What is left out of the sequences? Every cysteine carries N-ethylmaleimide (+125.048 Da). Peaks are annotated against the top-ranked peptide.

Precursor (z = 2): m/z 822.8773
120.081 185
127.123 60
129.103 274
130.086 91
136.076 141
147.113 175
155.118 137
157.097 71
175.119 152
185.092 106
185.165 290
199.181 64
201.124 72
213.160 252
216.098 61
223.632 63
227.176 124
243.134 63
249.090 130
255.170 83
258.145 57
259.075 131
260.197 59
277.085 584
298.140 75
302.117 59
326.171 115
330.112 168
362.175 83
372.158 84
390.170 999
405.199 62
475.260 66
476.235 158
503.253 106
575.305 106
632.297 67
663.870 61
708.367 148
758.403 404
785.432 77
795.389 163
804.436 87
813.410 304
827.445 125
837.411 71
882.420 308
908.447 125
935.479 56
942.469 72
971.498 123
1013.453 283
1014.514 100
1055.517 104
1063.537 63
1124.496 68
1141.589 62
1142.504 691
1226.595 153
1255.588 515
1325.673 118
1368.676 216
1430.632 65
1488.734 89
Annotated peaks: 147.113 y1; 405.199 y3; 476.235 y4; 575.305 y5; 795.389 y7; 882.420 y8; 1013.453 y9; 1142.504 y10; 1255.588 y11; 1368.676 y12; 277.085 b2; 390.170 b3; 503.253 b4; 632.297 b5; 129.103 y1-H2O; 130.086 y1-NH3; 258.145 y2-H2O; 1124.496 y10-H2O; 259.075 b2-H2O; 326.171 b3-CH4SO; 372.158 b3-H2O; 249.090 a2; 362.175 a3; 475.260 a4; 199.181 int LI-CO; 227.176 int LI; 243.134 int EL; 136.076 Imm-Y
Sequence: M[+15.9949]ELIEMSGYVAEEK
Certainty: 99%
Modifications: oxidation on M1
Chemical formula: C70H113N15O26S2
Precursor error: -1.3 ppm
Backbone bonds with an ion: 10 of 13
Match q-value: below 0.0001
Protein match: Lon protease homolog, mitochondrial (Lon, Q7KUT2)
Residues: 694-707
Measured neutral mass: 1643.740 Da

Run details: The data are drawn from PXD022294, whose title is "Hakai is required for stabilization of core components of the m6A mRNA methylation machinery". The biological material was derived from Drosophila melanogaster. Recorded for this sample: strain: S2R+; material: cells; genotype: control knockdown (lacZ dsRNA). The protease used was trypsin. MS/MS on Q Exactive Plus, fragmentation by HCD.